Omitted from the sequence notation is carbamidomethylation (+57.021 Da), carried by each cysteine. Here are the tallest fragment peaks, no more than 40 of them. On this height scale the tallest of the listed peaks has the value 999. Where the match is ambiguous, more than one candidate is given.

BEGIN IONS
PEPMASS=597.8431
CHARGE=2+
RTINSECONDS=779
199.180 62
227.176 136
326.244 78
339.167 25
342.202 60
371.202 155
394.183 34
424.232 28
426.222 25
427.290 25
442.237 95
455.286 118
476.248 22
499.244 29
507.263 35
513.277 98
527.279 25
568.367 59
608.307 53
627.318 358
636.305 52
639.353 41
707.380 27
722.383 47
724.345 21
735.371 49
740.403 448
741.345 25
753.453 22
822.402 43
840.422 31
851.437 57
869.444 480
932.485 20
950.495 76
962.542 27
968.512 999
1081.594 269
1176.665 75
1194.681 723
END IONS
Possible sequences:
1) IIVELNAAHSK (prob. 99%)
PTMs: none
Calculated mass: 1193.6768 Da
Error: -4.3 ppm
Share of listed intensity explained: 89%
Cleavages seen: 8 of 10
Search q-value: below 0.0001
From protein: Succinate CoA transferase (Amuc_0206, B2UMA1)
Explained peaks: a2 = 199.180, b2 = 227.176, b3 = 326.244, int(IVE) = 342.202, y3 = 371.202, int(NAAH) = 394.183, y4-H2O = 424.232, y8-H2O²⁺ = 426.222, a4 = 427.290, y4 = 442.237, b4 = 455.286, y9-NH3²⁺ = 476.248, y5 = 513.277, b5 = 568.367, y6 = 627.318, y7-H2O = 722.383, y7 = 740.403, b7 = 753.453, y8-H2O = 851.437, y8 = 869.444, y9-H2O = 950.495, y9 = 968.512, y10 = 1081.594, precursor = 1194.681

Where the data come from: The sample originates from Akkermansia muciniphila ATCC BAA-835. Sample details: strain: ATCC BAA-835; treatment: monoculture; medium: BHI base medium; material: cell pellet; time: 24 h. The protein sample was treated with trypsin for digestion. Measurements were performed with timsTOF Pro as the instrument.